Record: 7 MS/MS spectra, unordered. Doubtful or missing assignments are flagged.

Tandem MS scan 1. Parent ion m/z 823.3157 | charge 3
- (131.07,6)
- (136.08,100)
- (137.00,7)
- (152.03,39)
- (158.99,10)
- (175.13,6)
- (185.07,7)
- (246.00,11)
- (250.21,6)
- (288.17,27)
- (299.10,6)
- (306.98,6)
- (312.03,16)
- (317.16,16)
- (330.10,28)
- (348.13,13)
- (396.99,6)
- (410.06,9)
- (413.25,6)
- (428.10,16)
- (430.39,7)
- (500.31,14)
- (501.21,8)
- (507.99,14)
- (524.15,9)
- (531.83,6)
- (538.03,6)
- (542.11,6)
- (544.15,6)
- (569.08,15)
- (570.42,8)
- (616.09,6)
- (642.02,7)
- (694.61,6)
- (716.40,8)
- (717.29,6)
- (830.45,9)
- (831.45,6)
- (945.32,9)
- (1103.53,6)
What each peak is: 131.07 -> a2 | 158.99 -> b2 | 175.13 -> y1 | 246.00 -> b3 | 288.17 -> y2 | 299.10 -> b4-H2O | 317.16 -> b4 | 430.39 -> b5 | 500.31 -> y4 | 716.40 -> y6-H3PO4 | 830.45 -> y7-H3PO4 | 831.45 -> y7-H3PO4 isotope | 945.32 -> y8-H3PO4 | 1103.53 -> y10-H3PO4
Sequence: SASAISS[Phospho]DS[Phospho]ISTSADNFS[Phospho]PDLR, 0.20; alternatively SASAISSDS[Phospho]IS[Phospho]TSADNFS[Phospho]PDLR, 0.15; alternatively SASAISS[Phospho]DSIS[Phospho]TSADNFS[Phospho]PDLR, 0.15; alternatively SASAISSDS[Phospho]IST[Phospho]SADNFS[Phospho]PDLR, 0.05; alternatively something else, 0.45

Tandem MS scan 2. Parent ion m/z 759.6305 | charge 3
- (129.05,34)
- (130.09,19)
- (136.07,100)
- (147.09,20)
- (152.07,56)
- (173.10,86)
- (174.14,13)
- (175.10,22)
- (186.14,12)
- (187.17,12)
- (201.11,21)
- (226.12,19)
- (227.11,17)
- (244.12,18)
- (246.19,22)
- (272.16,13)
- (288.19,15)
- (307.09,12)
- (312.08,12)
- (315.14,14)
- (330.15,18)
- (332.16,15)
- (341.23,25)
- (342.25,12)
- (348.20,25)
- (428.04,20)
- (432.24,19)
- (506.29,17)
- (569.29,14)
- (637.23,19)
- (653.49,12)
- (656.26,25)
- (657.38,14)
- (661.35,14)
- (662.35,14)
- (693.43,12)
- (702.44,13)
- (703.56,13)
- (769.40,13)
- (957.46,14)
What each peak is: none made
Sequence: unassigned

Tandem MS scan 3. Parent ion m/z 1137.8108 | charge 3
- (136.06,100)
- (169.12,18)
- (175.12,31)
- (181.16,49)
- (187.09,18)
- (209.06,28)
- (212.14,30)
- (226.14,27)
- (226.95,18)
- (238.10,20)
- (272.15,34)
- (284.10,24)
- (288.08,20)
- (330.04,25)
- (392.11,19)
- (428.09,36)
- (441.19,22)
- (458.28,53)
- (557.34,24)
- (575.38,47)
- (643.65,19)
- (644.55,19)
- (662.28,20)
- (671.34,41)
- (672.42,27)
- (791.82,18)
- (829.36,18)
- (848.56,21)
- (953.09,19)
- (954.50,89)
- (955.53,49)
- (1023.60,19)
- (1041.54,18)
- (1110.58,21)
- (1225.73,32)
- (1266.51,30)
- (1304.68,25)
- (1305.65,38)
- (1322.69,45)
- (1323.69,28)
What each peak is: none made
Sequence: no peptide assigned

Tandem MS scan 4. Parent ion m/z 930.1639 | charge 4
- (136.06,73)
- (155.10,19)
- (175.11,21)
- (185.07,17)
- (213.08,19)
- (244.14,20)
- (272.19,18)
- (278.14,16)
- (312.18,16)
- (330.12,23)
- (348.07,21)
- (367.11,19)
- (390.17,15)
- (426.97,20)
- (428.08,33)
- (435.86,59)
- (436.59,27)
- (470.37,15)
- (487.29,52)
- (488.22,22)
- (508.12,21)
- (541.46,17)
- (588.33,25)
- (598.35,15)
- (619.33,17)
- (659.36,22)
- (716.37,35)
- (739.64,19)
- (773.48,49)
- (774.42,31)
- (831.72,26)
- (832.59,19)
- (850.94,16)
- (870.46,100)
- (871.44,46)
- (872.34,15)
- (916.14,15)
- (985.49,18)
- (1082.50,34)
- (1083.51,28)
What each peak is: none made
Sequence: unassigned

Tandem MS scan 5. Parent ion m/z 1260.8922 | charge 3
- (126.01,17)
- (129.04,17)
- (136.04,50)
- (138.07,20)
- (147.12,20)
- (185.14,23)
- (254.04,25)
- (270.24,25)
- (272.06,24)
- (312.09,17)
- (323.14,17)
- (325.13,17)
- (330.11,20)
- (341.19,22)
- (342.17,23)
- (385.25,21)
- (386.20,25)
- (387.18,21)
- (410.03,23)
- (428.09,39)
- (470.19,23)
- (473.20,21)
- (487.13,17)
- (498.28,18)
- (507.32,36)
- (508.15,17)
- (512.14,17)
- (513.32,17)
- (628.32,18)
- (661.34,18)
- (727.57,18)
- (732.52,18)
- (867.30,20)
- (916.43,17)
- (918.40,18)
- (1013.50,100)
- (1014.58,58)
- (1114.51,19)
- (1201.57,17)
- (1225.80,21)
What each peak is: none made
Sequence: unknown

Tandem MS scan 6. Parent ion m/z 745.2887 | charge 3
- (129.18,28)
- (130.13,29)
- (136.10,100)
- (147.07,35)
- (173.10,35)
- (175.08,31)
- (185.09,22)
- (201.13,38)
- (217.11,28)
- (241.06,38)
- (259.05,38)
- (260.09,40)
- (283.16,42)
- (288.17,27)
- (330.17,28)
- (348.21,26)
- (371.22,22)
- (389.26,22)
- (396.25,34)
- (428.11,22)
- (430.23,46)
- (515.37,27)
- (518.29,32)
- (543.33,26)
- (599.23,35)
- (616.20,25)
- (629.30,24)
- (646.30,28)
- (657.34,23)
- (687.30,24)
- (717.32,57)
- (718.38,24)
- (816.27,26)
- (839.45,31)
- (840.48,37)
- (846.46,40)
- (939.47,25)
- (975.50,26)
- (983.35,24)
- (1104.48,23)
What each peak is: 129.18 -> y1-H2O | 130.13 -> y1-NH3 | 147.07 -> y1 | 173.10 -> a2 | 201.13 -> b2 | 260.09 -> a3 or y2 | 288.17 -> b3 | 371.22 -> y3-H2O | 389.26 -> y3 | 518.29 -> y4 | 616.20 -> b7-H3PO4 | 629.30 -> y5-NH3 | 646.30 -> y5 | 687.30 -> b8-H3PO4 | 717.32 -> y6 | 718.38 -> y6 isotope | 816.27 -> b9-H3PO4 | 846.46 -> y7 | 975.50 -> y8 | 983.35 -> b10-H2O | 1104.48 -> y9
Sequence: AESSDS[Phospho]GAESEEEEAQEELK, 0.50; alternatively AESS[Phospho]DSGAESEEEEAQEELK, 0.30; alternatively AES[Phospho]SDSGAESEEEEAQEELK, 0.10; alternatively AESSDSGAES[Phospho]EEEEAQEELK, 0.10
Protein match: Acyl-CoA-binding domain-containing protein 5 (Acbd5, Q5XG73)

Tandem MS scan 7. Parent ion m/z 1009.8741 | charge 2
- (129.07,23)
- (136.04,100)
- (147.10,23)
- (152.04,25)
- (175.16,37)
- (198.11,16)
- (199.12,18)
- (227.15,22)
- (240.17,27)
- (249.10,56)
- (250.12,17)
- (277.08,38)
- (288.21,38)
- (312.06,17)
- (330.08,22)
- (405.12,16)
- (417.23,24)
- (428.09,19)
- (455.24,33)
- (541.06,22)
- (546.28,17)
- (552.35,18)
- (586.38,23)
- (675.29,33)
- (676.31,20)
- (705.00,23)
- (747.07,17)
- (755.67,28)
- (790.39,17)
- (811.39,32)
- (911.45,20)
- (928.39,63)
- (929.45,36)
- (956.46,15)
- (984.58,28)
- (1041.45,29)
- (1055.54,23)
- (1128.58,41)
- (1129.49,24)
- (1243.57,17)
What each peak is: none made
Sequence: no peptide assigned

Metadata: The sample material stems from Mus musculus. MS used: Orbitrap Fusion Lumos. The fragment scans are low resolution (about ±0.5 m/z).